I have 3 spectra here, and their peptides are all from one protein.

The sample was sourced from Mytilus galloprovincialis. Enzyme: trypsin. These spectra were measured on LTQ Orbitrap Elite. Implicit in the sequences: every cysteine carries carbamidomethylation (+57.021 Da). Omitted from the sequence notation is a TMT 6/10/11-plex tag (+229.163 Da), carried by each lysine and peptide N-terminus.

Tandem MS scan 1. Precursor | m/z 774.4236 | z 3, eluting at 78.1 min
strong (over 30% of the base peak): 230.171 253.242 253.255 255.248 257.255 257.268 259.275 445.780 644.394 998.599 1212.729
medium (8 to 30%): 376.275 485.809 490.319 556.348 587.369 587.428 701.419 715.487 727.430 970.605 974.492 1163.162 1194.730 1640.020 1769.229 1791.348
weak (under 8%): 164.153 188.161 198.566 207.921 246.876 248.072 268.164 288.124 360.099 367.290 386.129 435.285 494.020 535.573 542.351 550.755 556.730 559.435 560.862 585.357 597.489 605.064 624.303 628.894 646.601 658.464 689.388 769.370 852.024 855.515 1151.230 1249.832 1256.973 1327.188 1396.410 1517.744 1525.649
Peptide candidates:
- KAGPGELTASCM[+15.9949]GPNK (confidence 99%)
Identified fragments: {"998.599": "b6", "230.171": "cleaved tag", "644.394": "y4", "1212.729": "b8", "376.275": "y1", "587.428": "b1", "587.369": "y3", "727.430": "y5-CH4SO", "974.492": "y7-CH4SO", "490.319": "y2", "1194.730": "b8-H2O", "715.487": "b3", "556.348": "b7^2", "970.605": "a6", "658.464": "b2", "559.435": "a1", "435.285": "b5^2"}

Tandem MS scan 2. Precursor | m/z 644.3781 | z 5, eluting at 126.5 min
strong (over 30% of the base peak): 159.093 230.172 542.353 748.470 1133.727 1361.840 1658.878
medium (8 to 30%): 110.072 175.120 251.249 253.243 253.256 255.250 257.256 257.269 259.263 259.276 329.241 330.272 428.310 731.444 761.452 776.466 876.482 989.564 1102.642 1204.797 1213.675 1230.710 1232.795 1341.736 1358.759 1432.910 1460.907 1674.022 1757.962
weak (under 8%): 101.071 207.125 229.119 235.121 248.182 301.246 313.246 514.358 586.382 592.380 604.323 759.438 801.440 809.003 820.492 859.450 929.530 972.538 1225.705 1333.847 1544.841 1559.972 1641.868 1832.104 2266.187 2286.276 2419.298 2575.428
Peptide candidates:
- VVNPHKVEVVGGWQQILDNKDR (confidence 99%)
Identified fragments: {"1361.840": "b8", "542.353": "b3", "230.172": "cleaved tag", "1133.727": "b6", "159.093": "imm. W", "748.470": "a5", "1658.878": "y12", "761.452": "y4", "1232.795": "b7", "1460.907": "b9", "1341.736": "y9-NH3", "989.564": "y6", "428.310": "b2", "1358.759": "y9", "175.120": "y1", "1102.642": "y7", "329.241": "b1", "1230.710": "y8", "1674.022": "b12", "1213.675": "y8-NH3", "776.466": "b5", "1432.910": "a9", "1757.962": "y13", "876.482": "y5", "1204.797": "a7", "110.072": "imm. H", "301.246": "a1", "1641.868": "y12-NH3", "1333.847": "a8", "207.125": "internal PH-CO", "586.382": "internal KVE", "101.071": "imm. Q", "809.003": "b11^2", "229.119": "internal VE", "972.538": "y6-NH3", "514.358": "a3", "1544.841": "y10", "820.492": "internal PHKVE", "592.380": "internal PHK", "801.440": "y11^2", "859.450": "y5-NH3", "1559.972": "b10", "235.121": "internal PH", "759.438": "b5-NH3"}

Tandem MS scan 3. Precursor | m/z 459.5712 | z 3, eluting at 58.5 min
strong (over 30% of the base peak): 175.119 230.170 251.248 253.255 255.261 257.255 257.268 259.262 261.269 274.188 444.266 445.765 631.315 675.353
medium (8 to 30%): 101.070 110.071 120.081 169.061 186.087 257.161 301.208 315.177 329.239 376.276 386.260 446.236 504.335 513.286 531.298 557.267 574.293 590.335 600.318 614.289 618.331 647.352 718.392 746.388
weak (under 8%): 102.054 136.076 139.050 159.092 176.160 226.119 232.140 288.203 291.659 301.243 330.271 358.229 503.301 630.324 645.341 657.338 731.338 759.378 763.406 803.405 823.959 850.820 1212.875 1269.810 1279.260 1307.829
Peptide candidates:
- VDSSGAGQGDVR (confidence 99%)
Identified fragments: {"274.188": "y2", "675.353": "b5", "230.170": "cleaved tag", "175.119": "y1", "444.266": "b2", "631.315": "y6", "618.331": "b4", "531.298": "b3", "446.236": "y4", "329.239": "b1", "590.335": "a4", "746.388": "b6", "614.289": "y6-NH3", "647.352": "a5", "101.070": "imm. Q", "718.392": "a6", "557.267": "y5-NH3", "257.161": "y2-NH3", "574.293": "y5", "600.318": "b4-H2O", "186.087": "internal GQ", "513.286": "b3-H2O", "301.243": "a1", "759.378": "y8", "803.405": "b7", "503.301": "a3", "657.338": "b5-H2O"}

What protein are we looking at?
Filamin (MGAL_10B000650, A0A8B6DL76).